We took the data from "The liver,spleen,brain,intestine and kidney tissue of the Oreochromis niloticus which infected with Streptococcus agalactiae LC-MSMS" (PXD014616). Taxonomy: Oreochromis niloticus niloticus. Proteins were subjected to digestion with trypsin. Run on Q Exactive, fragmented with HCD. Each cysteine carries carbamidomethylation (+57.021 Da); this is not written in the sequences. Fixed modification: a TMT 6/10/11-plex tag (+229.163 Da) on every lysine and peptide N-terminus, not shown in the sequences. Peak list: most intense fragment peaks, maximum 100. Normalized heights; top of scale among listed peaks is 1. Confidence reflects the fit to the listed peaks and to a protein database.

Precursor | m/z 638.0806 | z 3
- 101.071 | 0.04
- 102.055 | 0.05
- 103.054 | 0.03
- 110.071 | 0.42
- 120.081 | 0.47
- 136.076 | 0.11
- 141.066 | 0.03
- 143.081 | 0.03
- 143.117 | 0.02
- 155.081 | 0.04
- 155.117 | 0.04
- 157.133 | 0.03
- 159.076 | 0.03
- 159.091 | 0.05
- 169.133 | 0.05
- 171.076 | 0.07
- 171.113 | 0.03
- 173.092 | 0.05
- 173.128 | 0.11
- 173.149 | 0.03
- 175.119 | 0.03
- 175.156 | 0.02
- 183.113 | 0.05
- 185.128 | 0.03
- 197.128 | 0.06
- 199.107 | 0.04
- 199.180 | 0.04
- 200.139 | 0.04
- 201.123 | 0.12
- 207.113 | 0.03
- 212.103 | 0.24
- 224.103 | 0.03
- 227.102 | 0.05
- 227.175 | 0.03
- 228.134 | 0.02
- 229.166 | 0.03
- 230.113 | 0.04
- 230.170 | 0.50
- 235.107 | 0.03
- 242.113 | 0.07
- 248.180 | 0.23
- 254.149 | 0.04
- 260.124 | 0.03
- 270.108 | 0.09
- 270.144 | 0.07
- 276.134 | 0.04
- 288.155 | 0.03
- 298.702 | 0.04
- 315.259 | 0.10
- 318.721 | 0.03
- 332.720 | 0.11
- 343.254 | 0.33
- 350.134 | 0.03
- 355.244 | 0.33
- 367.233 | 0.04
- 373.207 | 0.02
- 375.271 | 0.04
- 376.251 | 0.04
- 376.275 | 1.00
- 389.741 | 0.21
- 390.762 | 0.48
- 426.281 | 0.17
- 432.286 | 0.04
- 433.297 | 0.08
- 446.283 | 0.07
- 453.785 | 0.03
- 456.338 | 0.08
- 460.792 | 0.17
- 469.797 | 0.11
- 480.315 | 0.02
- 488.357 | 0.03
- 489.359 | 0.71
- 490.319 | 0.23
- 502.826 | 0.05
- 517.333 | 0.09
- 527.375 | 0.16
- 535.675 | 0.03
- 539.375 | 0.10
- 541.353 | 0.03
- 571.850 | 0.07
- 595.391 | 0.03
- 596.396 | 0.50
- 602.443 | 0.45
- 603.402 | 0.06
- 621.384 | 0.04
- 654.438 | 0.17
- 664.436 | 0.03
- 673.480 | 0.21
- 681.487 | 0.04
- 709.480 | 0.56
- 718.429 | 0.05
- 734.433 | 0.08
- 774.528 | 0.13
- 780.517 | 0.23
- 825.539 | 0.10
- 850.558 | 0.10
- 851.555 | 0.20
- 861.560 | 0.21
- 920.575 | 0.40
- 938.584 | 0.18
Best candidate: LPVGLAASISTALIK, 99%
Calculated mass: 1911.2174 Da; Precursor mass error: +1.3 ppm; Backbone bonds with an ion: 13 of 14; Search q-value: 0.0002; Protein's organism: Oreochromis niloticus; Measured neutral mass: 1911.220 Da
Matched peaks:
ion	m/z
int AS-H2O	141.066
int AA	143.081
int GL-CO	143.117
int TA-H2O	155.081
int LA-CO	157.133
int AS	159.076
int PV-CO	169.133
int GL	171.113
int TA	173.092
int SI-CO	173.128
int SI-H2O	183.113
int LA	185.128
int PV	197.128
int LI-CO	199.180
int SI	201.123
int AAS-H2O	212.103
int LI	227.175
int AAS	230.113
intact tag	230.170
int STA-H2O	242.113
int PVG	254.149
int STA	260.124
int SIS-H2O	270.144
int SIS	288.155
a(1)	315.259
b(1)	343.254
int PVGL	367.233
int ISTA	373.207
y(1)	376.275
y(2)	489.359
b(3)	539.375
b(4)	596.396
y(3)	602.443
y(4)	673.480
a(5)	681.487
b(5)	709.480
y(5)	774.528
b(6)	780.517
b(7)	851.555
y(6)	861.560
b(8)-H2O	920.575
b(8)	938.584
Probable co-eluting peptide: IPTLPVISFDIGGK (3+), giving y(2) 433.297, y(3) 490.319, b(3) 541.353, y(4) 603.402, b(4) 654.438, y(5) 718.429, b(6) 850.558